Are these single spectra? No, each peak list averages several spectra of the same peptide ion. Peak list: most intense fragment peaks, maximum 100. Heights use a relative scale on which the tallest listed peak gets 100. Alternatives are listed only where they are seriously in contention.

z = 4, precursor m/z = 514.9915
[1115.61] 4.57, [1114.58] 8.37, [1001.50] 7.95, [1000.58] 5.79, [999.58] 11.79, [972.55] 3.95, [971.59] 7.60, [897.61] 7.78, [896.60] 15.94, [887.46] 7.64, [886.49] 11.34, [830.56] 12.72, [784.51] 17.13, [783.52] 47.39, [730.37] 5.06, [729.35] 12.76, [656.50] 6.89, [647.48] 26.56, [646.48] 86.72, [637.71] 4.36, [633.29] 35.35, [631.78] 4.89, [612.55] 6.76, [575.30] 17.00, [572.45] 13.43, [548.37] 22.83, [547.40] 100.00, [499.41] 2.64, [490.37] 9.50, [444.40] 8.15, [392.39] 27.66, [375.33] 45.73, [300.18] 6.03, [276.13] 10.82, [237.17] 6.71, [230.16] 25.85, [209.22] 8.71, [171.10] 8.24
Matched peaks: {"y3": 375.33, "y4": 490.37, "y5": 547.40, "y6": 646.48, "y7": 783.52, "y7++": 392.39, "y8": 896.60, "y11++": 656.50, "y16+++": 633.29, "b2": 276.13, "b4-NH3": 575.30, "b6-NH3": 729.35, "b9-H2O++": 572.45, "y5 isotope": 548.37, "y6 isotope": 647.48, "b6-NH3 isotope": 730.37, "y8 isotope": 897.61}
Sequence: C(cam)DC(cam)RPGWTQLHVGDSLR - 99%
Elemental formula: C85H133N29O27S2
Explained intensity: 73%

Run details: The specimen is from Zea mays. Dissociation method: HCD. Expect fragment mass errors of up to 0.5 m/z.